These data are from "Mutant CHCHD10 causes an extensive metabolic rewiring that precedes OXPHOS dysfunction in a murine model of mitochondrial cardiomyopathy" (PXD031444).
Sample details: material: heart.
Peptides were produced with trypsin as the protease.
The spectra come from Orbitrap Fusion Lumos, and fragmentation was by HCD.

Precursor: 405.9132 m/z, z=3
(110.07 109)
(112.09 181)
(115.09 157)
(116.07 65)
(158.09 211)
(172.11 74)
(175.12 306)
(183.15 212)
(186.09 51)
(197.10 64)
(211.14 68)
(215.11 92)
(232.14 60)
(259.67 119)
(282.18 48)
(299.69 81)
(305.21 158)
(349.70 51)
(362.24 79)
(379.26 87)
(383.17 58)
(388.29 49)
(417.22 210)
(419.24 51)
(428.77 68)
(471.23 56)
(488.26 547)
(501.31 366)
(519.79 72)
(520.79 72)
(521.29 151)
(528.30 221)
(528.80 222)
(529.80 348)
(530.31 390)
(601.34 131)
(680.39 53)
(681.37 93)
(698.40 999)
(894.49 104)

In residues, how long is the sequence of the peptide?
The peptide has 9 residues.

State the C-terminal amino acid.
That is arginine (R).

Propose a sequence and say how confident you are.
[TMTpro]-GRPIAGQGR
Reliability: firm

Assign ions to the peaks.
112.09 = imm R-NH3; 158.09 = y1-NH3; 175.12 = y1; 183.15 = internal PI-CO; 186.09 = internal GQ; 211.14 = internal PI; 215.11 = y2-NH3; 232.14 = y2; 259.67 = b2 2+; 282.18 = internal PIA; 299.69 = b3-NH3 2+; 305.21 = whole tag; 349.70 = y7 2+; 362.24 = b1; 417.22 = y4; 419.24 = y8-NH3 2+; 428.77 = b6 2+; 471.23 = y5-NH3; 488.26 = y5; 501.31 = b2-NH3; 601.34 = y6; 681.37 = y7-NH3; 698.40 = y7

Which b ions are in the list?
b1, b2 and b6.

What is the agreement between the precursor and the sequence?
m/z calculated: 405.9129. Resulting error: +0.8 ppm.

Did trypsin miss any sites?
No missed sites.

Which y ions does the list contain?
y1, y2, y4, y5, y6 and y7.